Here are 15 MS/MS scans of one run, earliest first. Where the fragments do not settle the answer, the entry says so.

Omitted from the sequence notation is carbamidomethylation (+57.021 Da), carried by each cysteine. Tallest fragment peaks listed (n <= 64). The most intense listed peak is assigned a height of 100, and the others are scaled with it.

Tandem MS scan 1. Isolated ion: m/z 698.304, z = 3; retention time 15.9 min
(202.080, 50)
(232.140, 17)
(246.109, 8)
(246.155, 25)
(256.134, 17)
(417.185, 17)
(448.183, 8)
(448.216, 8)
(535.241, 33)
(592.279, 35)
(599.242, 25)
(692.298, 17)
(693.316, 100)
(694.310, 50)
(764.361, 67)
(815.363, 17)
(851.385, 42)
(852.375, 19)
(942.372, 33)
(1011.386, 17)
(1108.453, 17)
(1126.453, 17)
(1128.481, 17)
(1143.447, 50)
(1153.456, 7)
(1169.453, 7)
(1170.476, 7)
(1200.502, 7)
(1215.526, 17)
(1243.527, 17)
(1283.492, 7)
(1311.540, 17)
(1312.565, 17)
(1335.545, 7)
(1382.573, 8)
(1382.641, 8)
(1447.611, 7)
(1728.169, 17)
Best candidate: SNVEDTHGTSDVSATGSSDAR
Confidence: 90%
Lower-ranked matches: none
Explained peaks: y2 at 246.155; y4 at 448.216; y5 at 535.241; y6 at 592.279; y7 at 693.316; y8 at 764.361; y9 at 851.385; b2 at 202.080; b11 at 1143.447; y9-18(2+) at 417.185; b10-17 at 1011.386; b13-18 at 1311.540; b14-18 at 1382.573; parent-18(3+) at 692.298; GTS internal at 246.109

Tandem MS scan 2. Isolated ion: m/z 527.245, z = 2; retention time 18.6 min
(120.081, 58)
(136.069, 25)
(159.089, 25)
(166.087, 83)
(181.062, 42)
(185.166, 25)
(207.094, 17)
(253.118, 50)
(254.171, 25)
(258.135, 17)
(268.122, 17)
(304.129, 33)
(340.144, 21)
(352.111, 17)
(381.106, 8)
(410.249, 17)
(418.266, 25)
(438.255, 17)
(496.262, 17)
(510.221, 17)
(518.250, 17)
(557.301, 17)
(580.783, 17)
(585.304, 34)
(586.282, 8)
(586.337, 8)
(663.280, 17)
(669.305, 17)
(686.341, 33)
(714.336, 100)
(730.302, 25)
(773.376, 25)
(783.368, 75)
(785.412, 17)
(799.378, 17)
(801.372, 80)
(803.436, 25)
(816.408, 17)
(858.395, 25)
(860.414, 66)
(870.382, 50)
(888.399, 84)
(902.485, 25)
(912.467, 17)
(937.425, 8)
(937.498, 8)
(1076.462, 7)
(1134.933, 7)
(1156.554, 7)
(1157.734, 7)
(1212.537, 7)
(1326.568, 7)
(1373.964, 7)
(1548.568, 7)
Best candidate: RPTTEESSF
Confidence: 95%
Lower-ranked matches: none
Explained peaks: y1 at 166.087; y2 at 253.118; y3 at 340.144; b5 at 585.304; b6 at 714.336; b7 at 801.372; b8 at 888.399; b7-18 at 783.368; b8-18 at 870.382; a5 at 557.301; a6 at 686.341; a7 at 773.376; a8 at 860.414; parent-18(2+) at 518.250; F immonium at 120.081

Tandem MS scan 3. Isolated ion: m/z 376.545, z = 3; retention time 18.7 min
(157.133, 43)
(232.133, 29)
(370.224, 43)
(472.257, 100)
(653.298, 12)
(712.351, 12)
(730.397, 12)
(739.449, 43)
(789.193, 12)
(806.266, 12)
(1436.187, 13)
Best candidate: ALGM(+15.99)PLERPK
Confidence: 60%
Lower-ranked matches: none
Explained peaks: y6 at 739.449; y6(2+) at 370.224; y8(2+) at 472.257; a2 at 157.133

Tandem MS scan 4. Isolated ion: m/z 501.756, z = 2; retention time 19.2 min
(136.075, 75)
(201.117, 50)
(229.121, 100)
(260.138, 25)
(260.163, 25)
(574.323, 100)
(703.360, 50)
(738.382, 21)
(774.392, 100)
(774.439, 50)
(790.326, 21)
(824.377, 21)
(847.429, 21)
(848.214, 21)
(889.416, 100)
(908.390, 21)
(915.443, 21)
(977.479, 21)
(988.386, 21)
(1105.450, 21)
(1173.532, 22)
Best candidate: LDAEGQLEK
Confidence: 98%
Lower-ranked matches: none
Explained peaks: y5 at 574.323; y6 at 703.360; y7 at 774.392; y8 at 889.416; b2 at 229.121

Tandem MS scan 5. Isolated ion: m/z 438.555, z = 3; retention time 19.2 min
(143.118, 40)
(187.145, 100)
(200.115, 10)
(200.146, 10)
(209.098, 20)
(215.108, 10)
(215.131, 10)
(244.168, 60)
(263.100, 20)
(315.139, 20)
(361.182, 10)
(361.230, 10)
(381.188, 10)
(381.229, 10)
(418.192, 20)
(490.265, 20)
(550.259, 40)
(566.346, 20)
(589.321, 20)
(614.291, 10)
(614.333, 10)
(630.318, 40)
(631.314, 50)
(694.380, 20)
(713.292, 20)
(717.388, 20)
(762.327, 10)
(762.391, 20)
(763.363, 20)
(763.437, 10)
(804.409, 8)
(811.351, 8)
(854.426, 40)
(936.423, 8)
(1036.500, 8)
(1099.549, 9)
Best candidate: TLSSACELAHPK
Confidence: 90%
Lower-ranked matches: none
Explained peaks: y2 at 244.168; y3 at 381.229; y6 at 694.380; y7 at 854.426; y10 at 1099.549; y10(2+) at 550.259; a2 at 187.145

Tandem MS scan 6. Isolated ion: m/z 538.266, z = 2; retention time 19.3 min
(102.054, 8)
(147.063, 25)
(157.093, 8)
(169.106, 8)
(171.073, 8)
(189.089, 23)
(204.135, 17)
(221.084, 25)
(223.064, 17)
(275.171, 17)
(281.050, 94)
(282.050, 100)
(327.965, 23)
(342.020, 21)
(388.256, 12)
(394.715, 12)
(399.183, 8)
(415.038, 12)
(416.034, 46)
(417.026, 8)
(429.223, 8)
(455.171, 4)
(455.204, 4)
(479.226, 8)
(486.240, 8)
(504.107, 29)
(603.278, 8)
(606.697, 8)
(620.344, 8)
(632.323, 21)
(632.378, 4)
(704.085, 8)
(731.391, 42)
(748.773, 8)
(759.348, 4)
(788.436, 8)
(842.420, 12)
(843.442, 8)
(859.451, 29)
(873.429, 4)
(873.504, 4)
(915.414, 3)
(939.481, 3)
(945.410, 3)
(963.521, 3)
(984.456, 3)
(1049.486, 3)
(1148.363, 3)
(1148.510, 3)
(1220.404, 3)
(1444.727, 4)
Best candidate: TDQVEDIAGK
Confidence: 99%
Lower-ranked matches: none
Explained peaks: y2 at 204.135; y3 at 275.171; y4 at 388.256; y6 at 632.323; y7 at 731.391; y8 at 859.451; y8-17 at 842.420; y9-17(2+) at 479.226; a2 at 189.089; E immonium at 102.054

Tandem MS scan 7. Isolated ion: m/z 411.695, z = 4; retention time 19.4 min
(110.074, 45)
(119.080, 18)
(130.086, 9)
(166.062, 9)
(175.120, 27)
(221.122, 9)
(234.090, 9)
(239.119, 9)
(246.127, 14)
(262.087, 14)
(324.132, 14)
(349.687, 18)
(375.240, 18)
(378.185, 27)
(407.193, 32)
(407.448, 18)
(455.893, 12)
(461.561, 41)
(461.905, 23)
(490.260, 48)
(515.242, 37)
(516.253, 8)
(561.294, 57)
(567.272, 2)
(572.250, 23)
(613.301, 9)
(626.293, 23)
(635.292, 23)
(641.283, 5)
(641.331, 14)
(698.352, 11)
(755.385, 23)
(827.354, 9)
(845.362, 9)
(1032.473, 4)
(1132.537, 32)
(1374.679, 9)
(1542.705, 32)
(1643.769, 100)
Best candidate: TCLHTFEGHADTVR
Confidence: 99%
Lower-ranked matches: none
Explained peaks: y1 at 175.120; y3 at 375.240; y4 at 490.260; y5 at 561.294; y6 at 698.352; y6(2+) at 349.687; y7 at 755.385; y9(2+) at 516.253; y10 at 1132.537; y10(3+) at 378.185; y11(2+) at 635.292; y12(3+) at 461.561; y13 at 1542.705; b2 at 262.087; y11-18(2+) at 626.293; a2 at 234.090; parent-18(4+) at 407.193; parent at 1643.769; EGH internal at 324.132; H immonium at 110.074

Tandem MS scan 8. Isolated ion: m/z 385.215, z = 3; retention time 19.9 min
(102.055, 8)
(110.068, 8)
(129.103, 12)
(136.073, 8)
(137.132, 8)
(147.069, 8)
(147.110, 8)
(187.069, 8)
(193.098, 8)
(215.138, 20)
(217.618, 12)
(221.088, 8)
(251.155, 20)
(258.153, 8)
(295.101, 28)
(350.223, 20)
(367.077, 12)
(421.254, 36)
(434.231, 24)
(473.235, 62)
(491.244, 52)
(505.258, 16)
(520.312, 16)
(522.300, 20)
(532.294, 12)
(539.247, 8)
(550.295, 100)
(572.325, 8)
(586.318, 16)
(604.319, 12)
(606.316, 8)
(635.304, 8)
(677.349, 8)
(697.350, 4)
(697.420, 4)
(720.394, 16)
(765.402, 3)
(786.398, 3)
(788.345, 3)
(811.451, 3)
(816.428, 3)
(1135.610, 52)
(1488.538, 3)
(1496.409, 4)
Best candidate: LHVAEIGTGEK
Confidence: 75%
Lower-ranked matches: none
Explained peaks: y1 at 147.110; y4 at 434.231; y4(2+) at 217.618; y5 at 491.244; y6 at 604.319; b3 at 350.223; b4 at 421.254; b5 at 550.295; b7 at 720.394; y1-18 at 129.103; y5-18 at 473.235; y6-18 at 586.318; y8-18 at 786.398; b5-18 at 532.294; a5 at 522.300; GE internal at 187.069; E immonium at 102.055; H immonium at 110.068

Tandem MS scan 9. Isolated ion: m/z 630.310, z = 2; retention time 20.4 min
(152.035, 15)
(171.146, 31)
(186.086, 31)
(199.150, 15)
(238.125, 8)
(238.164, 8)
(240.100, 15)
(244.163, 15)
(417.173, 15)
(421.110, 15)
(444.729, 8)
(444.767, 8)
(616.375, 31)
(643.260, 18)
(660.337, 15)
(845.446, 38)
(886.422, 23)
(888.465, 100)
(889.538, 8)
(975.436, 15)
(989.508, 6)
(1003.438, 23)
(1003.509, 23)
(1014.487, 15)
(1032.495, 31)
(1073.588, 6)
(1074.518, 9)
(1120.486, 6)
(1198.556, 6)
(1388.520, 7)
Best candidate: GQADPVETDSLK
Confidence: 60%
Lower-ranked matches: none
Explained peaks: y8 at 888.465; y8(2+) at 444.729; y9 at 1003.509; y10 at 1074.518; b2 at 186.086; b3-17 at 240.100

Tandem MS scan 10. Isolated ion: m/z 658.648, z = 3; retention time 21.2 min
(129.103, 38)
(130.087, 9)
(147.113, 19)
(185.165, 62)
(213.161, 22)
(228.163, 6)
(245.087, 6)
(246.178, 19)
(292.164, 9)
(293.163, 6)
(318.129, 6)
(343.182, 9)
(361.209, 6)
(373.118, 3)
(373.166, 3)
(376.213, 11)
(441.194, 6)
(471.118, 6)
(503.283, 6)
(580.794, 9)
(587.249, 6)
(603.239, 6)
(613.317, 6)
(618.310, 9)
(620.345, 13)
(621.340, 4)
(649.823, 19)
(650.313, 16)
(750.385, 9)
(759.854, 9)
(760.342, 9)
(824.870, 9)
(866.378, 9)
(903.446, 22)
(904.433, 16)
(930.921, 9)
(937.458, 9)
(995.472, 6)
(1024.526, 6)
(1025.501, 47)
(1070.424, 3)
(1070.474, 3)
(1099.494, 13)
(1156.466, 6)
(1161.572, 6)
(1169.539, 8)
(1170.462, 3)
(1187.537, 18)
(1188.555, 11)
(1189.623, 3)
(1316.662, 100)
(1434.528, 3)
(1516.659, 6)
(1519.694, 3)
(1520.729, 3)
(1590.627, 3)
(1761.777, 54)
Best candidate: IVNENEDEKGVEDAADVK
Confidence: 99%
Lower-ranked matches: none
Explained peaks: y1 at 147.113; y2 at 246.178; y3 at 361.209; y5 at 503.283; y6 at 618.310; y9 at 903.446; y11(2+) at 580.794; y14(2+) at 759.854; y16 at 1761.777; y17(2+) at 930.921; b2 at 213.161; y1-18 at 129.103; y1-17 at 130.087; a2 at 185.165

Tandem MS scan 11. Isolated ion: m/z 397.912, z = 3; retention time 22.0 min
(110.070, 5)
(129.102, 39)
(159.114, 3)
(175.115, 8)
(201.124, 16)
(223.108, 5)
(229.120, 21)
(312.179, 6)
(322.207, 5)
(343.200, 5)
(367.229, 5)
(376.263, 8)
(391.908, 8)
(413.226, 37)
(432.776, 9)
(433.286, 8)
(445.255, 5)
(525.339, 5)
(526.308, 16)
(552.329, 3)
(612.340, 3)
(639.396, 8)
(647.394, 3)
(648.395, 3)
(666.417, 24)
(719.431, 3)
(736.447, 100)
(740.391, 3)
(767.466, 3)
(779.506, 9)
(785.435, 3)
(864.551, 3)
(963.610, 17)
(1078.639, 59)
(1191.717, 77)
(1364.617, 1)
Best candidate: IDVKPLITHR
Confidence: 99%
Lower-ranked matches: none
Explained peaks: y1 at 175.115; y2 at 312.179; y3 at 413.226; y4 at 526.308; y5 at 639.396; y6 at 736.447; y7 at 864.551; y7(2+) at 432.776; y8 at 963.610; y9 at 1078.639; b2 at 229.120; b6 at 666.417; b7 at 779.506; y6-17 at 719.431; a2 at 201.124; parent-18(3+) at 391.908; parent at 1191.717; DVK internal at 343.200; H immonium at 110.070

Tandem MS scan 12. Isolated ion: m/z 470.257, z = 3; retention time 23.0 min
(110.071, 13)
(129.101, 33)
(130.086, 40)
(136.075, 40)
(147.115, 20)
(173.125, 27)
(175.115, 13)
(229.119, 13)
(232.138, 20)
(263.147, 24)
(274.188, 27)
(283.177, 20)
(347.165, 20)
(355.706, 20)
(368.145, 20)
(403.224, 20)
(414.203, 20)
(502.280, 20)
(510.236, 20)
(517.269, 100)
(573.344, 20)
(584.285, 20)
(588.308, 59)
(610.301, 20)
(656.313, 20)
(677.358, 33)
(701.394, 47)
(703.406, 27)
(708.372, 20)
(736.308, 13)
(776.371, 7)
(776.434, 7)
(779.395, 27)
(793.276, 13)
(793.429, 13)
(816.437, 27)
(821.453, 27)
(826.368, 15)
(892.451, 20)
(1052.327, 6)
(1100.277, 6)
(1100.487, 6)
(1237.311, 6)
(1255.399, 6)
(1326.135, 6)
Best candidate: DKHVIDLANEVR
Confidence: 95%
Lower-ranked matches: none
Explained peaks: y2 at 274.188; y3 at 403.224; y4 at 517.269; y5 at 588.308; y6 at 701.394; y7 at 816.437; b6 at 708.372; b7 at 821.453; H immonium at 110.071

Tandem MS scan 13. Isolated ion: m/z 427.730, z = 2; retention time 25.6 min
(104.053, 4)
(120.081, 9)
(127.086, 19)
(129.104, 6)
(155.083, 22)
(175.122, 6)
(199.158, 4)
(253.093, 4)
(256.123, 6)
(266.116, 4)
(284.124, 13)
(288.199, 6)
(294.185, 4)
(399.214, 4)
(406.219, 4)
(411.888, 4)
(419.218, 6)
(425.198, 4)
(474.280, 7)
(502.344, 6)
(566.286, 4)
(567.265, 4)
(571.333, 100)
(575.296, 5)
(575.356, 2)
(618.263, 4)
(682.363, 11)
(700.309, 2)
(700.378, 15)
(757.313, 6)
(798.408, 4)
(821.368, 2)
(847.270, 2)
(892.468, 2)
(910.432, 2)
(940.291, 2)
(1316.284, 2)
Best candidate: GPEPWLR
Confidence: 99%
Lower-ranked matches: none
Explained peaks: y1 at 175.122; y2 at 288.199; y3 at 474.280; y4 at 571.333; y5 at 700.378; y6(2+) at 399.214; b2 at 155.083; b3 at 284.124; b5 at 567.265; y5-18 at 682.363; b3-18 at 266.116; a2 at 127.086; parent-17(2+) at 419.218

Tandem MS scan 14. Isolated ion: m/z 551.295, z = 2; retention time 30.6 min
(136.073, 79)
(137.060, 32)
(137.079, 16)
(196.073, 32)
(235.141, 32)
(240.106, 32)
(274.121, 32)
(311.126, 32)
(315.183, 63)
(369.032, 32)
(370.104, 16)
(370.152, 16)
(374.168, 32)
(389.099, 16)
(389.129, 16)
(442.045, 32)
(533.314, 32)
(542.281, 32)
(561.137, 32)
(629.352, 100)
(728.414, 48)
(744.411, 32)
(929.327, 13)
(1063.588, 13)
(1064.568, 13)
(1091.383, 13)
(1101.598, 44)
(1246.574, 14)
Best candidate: (-17.03)-QVYVGHFLR
Confidence: 75%
Lower-ranked matches: none
Explained peaks: y5 at 629.352; y5(2+) at 315.183; y6 at 728.414; b3 at 374.168; parent-18(2+) at 542.281; Y immonium at 136.073

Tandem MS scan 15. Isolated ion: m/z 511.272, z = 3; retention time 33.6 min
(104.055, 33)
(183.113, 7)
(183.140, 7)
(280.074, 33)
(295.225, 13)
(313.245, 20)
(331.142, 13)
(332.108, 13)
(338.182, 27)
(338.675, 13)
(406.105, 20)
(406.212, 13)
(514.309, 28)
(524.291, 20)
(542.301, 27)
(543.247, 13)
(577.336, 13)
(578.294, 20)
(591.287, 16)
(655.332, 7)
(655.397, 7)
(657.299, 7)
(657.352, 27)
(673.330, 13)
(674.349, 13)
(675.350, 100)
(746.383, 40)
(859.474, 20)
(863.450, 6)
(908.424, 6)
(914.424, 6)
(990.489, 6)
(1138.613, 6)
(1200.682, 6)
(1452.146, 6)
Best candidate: ISMPIMIAPTAMQK
Confidence: 90%
Lower-ranked matches: none
Explained peaks: y3 at 406.212; y5 at 578.294; y6 at 675.350; y6(2+) at 338.182; y7 at 746.383; y8 at 859.474; b5 at 542.301; b6 at 673.330; y12-18(2+) at 657.352; b2-18 at 183.113; b5-18 at 524.291; b6-18 at 655.332; a5 at 514.309; AMQ internal at 331.142; M immonium at 104.055

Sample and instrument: Species sampled: Cicer arietinum. Phosphoproteome study of chickpea seeds across three sequential developmental phases (nutrient synthesis, accumulation and utilization), spanning the photoheterotrophic developing seed to mature and germinating seeds. TiO2-enriched phosphopeptides from each phase were analysed in triplicate. The peptides result from digestion with trypsin. Instrument of acquisition: TripleTOF 6600.